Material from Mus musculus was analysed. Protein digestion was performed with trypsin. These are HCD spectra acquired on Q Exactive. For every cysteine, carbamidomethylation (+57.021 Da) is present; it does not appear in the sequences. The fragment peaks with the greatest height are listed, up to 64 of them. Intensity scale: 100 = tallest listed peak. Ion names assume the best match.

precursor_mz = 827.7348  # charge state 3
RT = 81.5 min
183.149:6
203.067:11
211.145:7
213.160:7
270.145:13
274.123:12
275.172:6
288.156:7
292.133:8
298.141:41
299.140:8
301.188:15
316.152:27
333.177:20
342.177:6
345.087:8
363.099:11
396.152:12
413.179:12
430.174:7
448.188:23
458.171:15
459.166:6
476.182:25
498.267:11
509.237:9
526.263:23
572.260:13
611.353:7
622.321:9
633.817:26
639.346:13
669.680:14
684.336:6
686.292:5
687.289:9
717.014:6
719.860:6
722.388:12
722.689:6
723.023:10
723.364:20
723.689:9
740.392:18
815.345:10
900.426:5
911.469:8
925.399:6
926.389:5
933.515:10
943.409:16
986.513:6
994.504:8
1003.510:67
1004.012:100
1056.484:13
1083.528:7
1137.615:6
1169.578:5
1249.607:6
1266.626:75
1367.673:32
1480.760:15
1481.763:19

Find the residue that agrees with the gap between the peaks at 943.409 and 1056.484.
Difference 113.075, in line with leucine or isoleucine (L/I) (residue mass 113.084).

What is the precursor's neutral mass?
2480.183 Da, calculated as (m/z − 1.00728) × 3.

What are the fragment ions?
275.172 y2 +QK | 572.260 y4 +CH | 687.289 y5 +D | 815.345 y6 +Q | 943.409 y7 +Q | 1056.484 y8 +L | 1169.578 y9 +L | 1266.626 y10 +P | 633.817 y10++ | 1367.673 y11 +T | 684.336 y11++ | 1480.760 y12 +L | 911.469 y16++ | 1003.510 y18++ +PS | 1083.528 y19++ +C | 722.689 y19+++ | 203.067 b2 +N[Deamidated]S | 316.152 b3 +L | 476.182 b4 +C | 925.399 y7-H2O | 1249.607 y10-NH3 | 994.504 y18-H2O++ | 298.141 b3-H2O | 458.171 b4-H2O | 288.156 a3 | 448.188 a4 | 183.149 PL-CO internal | 211.145 PL internal | 274.123 LC internal | 342.177 GGNI internal | 413.179 PSGGN internal | 526.263 PSGGNI internal | 723.023 y19+++ M+1 | 723.364 y19+++ M+2 | 1004.012 y18++ M+1 | 1481.763 y12 M+1

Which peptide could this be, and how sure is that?
N[Deamidated]SLCPSGGNILTPLLQQDCHQK [0.98]